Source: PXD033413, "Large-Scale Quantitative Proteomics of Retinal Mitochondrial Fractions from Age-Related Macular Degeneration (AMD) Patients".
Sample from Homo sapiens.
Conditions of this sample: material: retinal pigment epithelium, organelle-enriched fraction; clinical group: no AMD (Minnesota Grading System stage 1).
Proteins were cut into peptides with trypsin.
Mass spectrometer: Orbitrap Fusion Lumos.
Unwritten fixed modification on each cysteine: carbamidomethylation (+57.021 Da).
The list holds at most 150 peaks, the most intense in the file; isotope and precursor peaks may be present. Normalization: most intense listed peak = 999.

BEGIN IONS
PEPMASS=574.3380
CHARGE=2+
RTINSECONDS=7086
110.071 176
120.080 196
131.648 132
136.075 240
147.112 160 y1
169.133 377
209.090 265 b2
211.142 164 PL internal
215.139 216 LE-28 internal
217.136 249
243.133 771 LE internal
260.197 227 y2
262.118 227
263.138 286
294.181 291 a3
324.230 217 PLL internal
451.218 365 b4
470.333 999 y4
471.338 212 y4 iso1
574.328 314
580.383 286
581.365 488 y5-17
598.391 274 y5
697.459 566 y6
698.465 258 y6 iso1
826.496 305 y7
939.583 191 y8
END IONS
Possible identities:
1. (-17.03)-QPLEVQPLLK (99%)
Modifications: cyclisation to pyroglutamate on the N-terminus
Chemical formula: C54H90N12O15
Precursor error: -3.0 ppm
Share of listed intensity explained: 71%
Bonds covered: 7 of 9
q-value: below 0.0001
Source protein: Plexin-B3 (PLXNB3, Q9ULL4)
Protein positions: 383-392
Species: Homo sapiens
Order taken from the database: Q1-P2, P7-L8